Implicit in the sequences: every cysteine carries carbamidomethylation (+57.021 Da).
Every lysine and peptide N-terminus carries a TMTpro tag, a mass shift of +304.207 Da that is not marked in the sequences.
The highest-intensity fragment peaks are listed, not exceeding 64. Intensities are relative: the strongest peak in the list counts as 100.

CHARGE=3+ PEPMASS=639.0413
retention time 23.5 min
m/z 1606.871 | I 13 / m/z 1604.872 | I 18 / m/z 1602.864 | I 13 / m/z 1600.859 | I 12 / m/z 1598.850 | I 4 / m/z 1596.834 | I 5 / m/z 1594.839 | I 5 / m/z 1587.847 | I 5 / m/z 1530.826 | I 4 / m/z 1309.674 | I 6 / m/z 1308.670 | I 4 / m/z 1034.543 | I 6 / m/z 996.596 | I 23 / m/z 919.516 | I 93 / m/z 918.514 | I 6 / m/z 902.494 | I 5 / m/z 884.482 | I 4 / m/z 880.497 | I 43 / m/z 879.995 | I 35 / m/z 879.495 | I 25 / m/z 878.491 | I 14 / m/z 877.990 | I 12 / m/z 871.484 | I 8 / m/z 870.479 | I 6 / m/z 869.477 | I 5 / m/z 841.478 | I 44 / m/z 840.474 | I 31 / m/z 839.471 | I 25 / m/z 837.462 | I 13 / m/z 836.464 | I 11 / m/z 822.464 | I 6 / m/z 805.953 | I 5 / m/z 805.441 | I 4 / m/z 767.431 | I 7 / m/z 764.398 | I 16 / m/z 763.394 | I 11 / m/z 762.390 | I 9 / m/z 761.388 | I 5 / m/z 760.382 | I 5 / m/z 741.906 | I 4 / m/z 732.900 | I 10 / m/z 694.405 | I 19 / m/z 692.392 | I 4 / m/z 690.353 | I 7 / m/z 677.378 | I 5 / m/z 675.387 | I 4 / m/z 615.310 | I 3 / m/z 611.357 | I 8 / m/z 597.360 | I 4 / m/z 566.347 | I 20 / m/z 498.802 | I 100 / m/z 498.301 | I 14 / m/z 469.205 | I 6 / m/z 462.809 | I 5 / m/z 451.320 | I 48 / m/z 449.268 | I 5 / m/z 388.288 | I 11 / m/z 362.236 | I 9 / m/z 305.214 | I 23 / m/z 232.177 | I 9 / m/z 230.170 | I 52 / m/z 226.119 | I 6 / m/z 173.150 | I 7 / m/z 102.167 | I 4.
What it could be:
1. GSKDPQQDK, probability 99%
PTMs: only the fixed ones; Monoisotopic mass: 1914.0992 Da; Mass error: +1.5 ppm; Bond coverage: 8 of 8; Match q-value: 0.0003; Observed mass: 1914.102 Da; Stretches of unproven order: none
Labelled peaks:
m/z 1606.871 | I 13 | assignment ? / m/z 1604.872 | I 18 | assignment ? / m/z 1602.864 | I 13 | assignment ? / m/z 1600.859 | I 12 | assignment ? / m/z 1598.850 | I 4 | assignment ? / m/z 1596.834 | I 5 | assignment ? / m/z 1594.839 | I 5 | assignment ? / m/z 1587.847 | I 5 | assignment ? / m/z 1530.826 | I 4 | assignment ? / m/z 1309.674 | I 6 | assignment ? / m/z 1308.670 | I 4 | assignment ? / m/z 1034.543 | I 6 | assignment y6 / m/z 996.596 | I 23 | assignment b4 / m/z 919.516 | I 93 | assignment y5 / m/z 918.514 | I 6 | assignment ? / m/z 902.494 | I 5 | assignment y5-NH3 / m/z 884.482 | I 4 | assignment ? / m/z 880.497 | I 43 | assignment ? / m/z 879.995 | I 35 | assignment ? / m/z 879.495 | I 25 | assignment ? / m/z 878.491 | I 14 | assignment ? / m/z 877.990 | I 12 | assignment ? / m/z 871.484 | I 8 | assignment ? / m/z 870.479 | I 6 | assignment ? / m/z 869.477 | I 5 | assignment ? / m/z 841.478 | I 44 | assignment ? / m/z 840.474 | I 31 | assignment ? / m/z 839.471 | I 25 | assignment ? / m/z 837.462 | I 13 | assignment ? / m/z 836.464 | I 11 | assignment ? / m/z 822.464 | I 6 | assignment y4 / m/z 805.953 | I 5 | assignment ? / m/z 805.441 | I 4 | assignment y4-NH3 / m/z 767.431 | I 7 | assignment ? / m/z 764.398 | I 16 | assignment ? / m/z 763.394 | I 11 | assignment ? / m/z 762.390 | I 9 | assignment ? / m/z 761.388 | I 5 | assignment ? / m/z 760.382 | I 5 | assignment ? / m/z 741.906 | I 4 | assignment ? / m/z 732.900 | I 10 | assignment b8^2+ / m/z 694.405 | I 19 | assignment y3 / m/z 692.392 | I 4 | assignment ? / m/z 690.353 | I 7 | assignment ? / m/z 677.378 | I 5 | assignment y3-NH3 / m/z 675.387 | I 4 | assignment b7^2+ / m/z 615.310 | I 3 | assignment ? / m/z 611.357 | I 8 | assignment b6^2+ / m/z 597.360 | I 4 | assignment ? / m/z 566.347 | I 20 | assignment y2 / m/z 498.802 | I 100 | assignment b4^2+ / m/z 498.301 | I 14 | assignment ? / m/z 469.205 | I 6 | assignment int(DPQQ) / m/z 462.809 | I 5 | assignment ? / m/z 451.320 | I 48 | assignment y1 / m/z 449.268 | I 5 | assignment b2 / m/z 388.288 | I 11 | assignment ? / m/z 362.236 | I 9 | assignment b1 / m/z 305.214 | I 23 | assignment tag ion / m/z 232.177 | I 9 | assignment ? / m/z 230.170 | I 52 | assignment ? / m/z 226.119 | I 6 | assignment ? / m/z 173.150 | I 7 | assignment ? / m/z 102.167 | I 4 | assignment ?.

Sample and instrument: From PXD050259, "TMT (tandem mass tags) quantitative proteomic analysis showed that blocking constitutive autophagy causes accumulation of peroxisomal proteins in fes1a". Material from Arabidopsis thaliana was analysed. Sample details: material: seedlings; medium: MS solid medium. The proteins underwent trypsin digestion. Peptides were fragmented with HCD and the spectra were recorded on Q Exactive HF.